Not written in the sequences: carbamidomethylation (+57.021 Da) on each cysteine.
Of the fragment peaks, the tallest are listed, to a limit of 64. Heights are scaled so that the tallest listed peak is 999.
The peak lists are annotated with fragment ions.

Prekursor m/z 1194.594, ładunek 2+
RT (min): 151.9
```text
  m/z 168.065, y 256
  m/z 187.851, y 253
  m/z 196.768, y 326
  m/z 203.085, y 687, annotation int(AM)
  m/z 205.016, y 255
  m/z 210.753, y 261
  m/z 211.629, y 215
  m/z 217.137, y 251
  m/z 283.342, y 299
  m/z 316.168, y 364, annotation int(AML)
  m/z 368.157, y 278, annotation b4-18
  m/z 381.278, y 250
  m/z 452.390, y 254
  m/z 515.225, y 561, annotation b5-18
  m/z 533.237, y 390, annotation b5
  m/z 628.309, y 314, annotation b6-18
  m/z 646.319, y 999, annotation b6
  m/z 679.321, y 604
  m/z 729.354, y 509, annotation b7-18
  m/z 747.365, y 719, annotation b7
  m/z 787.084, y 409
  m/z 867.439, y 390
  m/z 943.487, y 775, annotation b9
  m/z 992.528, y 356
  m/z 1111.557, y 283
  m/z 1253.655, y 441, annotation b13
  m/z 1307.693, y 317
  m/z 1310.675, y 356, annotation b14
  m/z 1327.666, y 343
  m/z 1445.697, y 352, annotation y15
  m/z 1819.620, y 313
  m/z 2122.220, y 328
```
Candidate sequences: {"EQAGFITPVPGGVGPMTVAMLMAN": "90%"}
Modified residues: none
Molecular formula: C105H170N26O31S3
Intensity explained: 53%
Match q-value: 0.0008
Measured neutral mass: 2387.173 Da
Cleavage: one end was not made by the enzyme

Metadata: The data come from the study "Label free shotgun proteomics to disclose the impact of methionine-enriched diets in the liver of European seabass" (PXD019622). The sample comes from Dicentrarchus labrax. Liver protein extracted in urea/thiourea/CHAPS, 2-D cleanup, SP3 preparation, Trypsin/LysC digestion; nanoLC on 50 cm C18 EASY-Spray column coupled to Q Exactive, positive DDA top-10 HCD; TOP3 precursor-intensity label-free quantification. Experimental condition: material: liver; time: 85 days of feeding. The peptides result from digestion with trypsin. Measurements were performed with Q Exactive as the instrument.